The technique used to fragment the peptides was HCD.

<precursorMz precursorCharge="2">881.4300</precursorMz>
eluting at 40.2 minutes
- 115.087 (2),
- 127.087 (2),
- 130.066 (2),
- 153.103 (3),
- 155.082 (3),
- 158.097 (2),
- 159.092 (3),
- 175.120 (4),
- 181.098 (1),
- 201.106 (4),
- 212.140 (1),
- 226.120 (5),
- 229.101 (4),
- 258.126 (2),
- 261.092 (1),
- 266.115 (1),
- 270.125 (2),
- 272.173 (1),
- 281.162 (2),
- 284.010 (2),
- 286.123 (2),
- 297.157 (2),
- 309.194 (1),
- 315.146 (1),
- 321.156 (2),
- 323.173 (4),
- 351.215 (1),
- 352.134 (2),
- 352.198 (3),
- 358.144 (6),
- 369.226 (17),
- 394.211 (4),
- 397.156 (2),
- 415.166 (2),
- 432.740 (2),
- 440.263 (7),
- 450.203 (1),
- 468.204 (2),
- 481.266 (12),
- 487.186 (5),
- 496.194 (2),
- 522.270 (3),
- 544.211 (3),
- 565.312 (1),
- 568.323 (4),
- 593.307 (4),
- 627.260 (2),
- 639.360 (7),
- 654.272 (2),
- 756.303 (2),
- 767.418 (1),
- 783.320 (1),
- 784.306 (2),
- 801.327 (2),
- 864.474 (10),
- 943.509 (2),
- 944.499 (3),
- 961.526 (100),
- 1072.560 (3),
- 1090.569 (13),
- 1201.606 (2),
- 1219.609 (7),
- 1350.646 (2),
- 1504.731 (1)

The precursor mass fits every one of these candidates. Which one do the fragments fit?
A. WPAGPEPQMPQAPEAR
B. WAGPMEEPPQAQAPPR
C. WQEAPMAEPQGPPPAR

Option B, WAGPMEEPPQAQAPPR. Matched ions (b and y): 2 for A, 18 for B and 3 for C.

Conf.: strong
Fragment matches:
127.087 → int(GP-CO)
155.082 → int(GP)
159.092 → Imm-W
175.120 → y1
201.106 → int(PM-CO)
226.120 → int(PQ)
229.101 → int(PM)
258.126 → b2
261.092 → int(ME)
272.173 → y2
286.123 → int(GPM)
297.157 → int(PQA)
315.146 → b3
323.173 → int(PPQ)
351.215 → y3-H2O
352.198 → y3-NH3
358.144 → int(PME)
369.226 → y3
394.211 → int(PPQA)
415.166 → int(GPME)
432.740 → y8^2+
440.263 → y4
481.266 → y9^2+
487.186 → int(PMEE)
522.270 → int(PPQAQ)
568.323 → y5
593.307 → int(PPQAQA)
639.360 → y6
654.272 → b6-H2O
767.418 → y7
783.320 → b7-H2O
801.327 → b7
864.474 → y8
944.499 → y9-NH3
961.526 → y9
1072.560 → y10-H2O
1090.569 → y10
1201.606 → y11-H2O
1219.609 → y11
1350.646 → y12
1504.731 → y14